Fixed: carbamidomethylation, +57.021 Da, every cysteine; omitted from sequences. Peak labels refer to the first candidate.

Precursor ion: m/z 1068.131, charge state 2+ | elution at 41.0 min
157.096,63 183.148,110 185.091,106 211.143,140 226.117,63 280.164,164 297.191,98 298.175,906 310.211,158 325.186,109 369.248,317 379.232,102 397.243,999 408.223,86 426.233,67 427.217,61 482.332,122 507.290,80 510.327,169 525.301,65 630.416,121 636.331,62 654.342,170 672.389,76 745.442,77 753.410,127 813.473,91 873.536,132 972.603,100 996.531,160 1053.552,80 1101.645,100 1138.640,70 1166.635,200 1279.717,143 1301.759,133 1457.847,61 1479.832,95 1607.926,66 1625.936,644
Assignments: 397.243 = b4, 298.175 = b3, 1625.936 = y16, 369.248 = a4, 510.327 = b5, 280.164 = b3-H2O, 310.211 = int PIV, 211.143 = int PI, 1301.759 = y12, 873.536 = y8, 482.332 = a5, 630.416 = y6, 183.148 = int PI-CO, 325.186 = int PAGV, 185.091 = b2, 379.232 = b4-H2O, 1101.645 = y10, 972.603 = y9, 813.473 = y16^2, 745.442 = y7, 426.233 = int PAGVT, 1607.926 = y16-H2O, 525.301 = int PAGVTV, 226.117 = int PAG, 157.096 = a2, 1457.847 = y14
Match: SPIVIPAGVTVEVKDGIITVK (confidence 99%)
Calculated mass: 2134.2613 Da
Share of listed intensity explained: 77%
Cleavages seen: 11 of 20
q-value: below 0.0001
Precursor neutral mass: 2134.247 Da

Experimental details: Material from Flavobacterium johnsoniae UW101 was analysed. Sample details: strain: UW101; material: soluble fraction; extract: SDS-PAGE gel bands, trypsin digest. Proteins were subjected to digestion with trypsin. Note that the instrument was Orbitrap Fusion Lumos.